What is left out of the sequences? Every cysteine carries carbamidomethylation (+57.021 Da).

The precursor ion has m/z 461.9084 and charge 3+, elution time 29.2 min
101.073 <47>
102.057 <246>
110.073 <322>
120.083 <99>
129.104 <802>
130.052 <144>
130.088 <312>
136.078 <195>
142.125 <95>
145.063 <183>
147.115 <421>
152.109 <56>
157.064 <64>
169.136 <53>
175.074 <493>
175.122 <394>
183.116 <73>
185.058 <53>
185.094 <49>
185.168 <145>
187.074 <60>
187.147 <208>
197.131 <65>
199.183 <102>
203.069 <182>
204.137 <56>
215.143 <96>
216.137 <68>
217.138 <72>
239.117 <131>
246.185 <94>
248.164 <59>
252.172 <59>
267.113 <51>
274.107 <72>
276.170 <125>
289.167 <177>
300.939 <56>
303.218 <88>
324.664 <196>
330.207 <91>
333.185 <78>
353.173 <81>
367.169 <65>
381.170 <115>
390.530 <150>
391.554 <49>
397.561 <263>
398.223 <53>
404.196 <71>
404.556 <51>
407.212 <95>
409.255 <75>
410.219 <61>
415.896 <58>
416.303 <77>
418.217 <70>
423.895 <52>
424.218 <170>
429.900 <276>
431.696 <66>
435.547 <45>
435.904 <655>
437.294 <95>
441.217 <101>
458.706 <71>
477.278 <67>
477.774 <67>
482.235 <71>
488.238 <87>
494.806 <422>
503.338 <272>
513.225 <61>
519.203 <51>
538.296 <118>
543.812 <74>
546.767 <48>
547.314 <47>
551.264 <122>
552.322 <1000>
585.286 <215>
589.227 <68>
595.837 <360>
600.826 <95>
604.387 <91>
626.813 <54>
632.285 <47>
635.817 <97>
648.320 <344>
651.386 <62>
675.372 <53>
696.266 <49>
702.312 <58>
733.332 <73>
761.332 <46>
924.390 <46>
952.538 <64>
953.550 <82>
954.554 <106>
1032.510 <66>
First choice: LTHEDHIEYVK 0.99
Explained intensity: 28%
Bond coverage: 8 of 10
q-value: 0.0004
Neutral mass: 1382.703 Da
Matched peaks: 147.115: y1, 246.185: y2, 409.255: y3, 538.296: y4, 651.386: y5, 1032.510: y8, 585.286: y9++, 390.530: y9+++, 635.817: y10++, 215.143: b2, 733.332: b6, 367.169: b6++, 488.238: b8++, 129.104: y1-H2O, 130.088: y1-NH3, 626.813: y10-H2O++, 197.131: b2-H2O, 187.147: a2, 102.057: Imm-E, 110.073: Imm-H, 136.078: Imm-Y

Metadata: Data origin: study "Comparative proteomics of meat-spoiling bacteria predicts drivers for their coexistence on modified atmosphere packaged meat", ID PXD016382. Conditions of this sample: material: bacterial cells; medium: meat simulation medium; time: exponential growth phase. Proteins were subjected to digestion with trypsin. Data were collected with HCD fragmentation on Q Exactive HF-X.